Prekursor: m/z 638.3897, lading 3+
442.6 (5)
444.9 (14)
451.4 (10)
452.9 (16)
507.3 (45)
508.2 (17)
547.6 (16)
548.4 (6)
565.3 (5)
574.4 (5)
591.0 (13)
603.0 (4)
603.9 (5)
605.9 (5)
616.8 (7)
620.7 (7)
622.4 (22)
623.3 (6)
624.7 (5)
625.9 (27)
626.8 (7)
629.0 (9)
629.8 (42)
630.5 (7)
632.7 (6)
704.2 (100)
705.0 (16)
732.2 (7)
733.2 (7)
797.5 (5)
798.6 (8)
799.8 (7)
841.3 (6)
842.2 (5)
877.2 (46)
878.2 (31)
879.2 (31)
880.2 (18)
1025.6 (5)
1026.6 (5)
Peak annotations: 451.4 [y1 +K(+304.21)] | 547.6 [y4++ +PIK(+304.21)] | 591.0 [y5++ +S] | 704.2 [y7++ +PE] | 507.3 [b2 +(+304.21)-SD] | 732.2 [b8++] | 508.2 [b2 iso1]
ID: (+304.21)-SDPESPIK(+304.21)K(+304.21)
Match probability: 98%
Theoretical neutral mass: 1912.1451 Da
Error: +1.1 ppm
Explained intensity: 34%
Cleavages seen: 4 of 8
Protein match: EH domain-binding protein 1 (EHBP1, Q8NDI1)
Protein positions: 747-755
Species: Homo sapiens
Precursor neutral mass: 1912.147 Da
Residues the ladder does not order: S1-D2, P3-E4, P6-K8

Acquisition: Source species: Homo sapiens. Experimental condition: strain: neuroblastoma cell line expressing inducible ALK-BirA*; material: cells; extract: streptavidin pull-down of biotinylated proteins. The protease here was trypsin. Instrument: Orbitrap Fusion Lumos, CID. Low-resolution MS/MS; allow 0.5 m/z on fragment masses.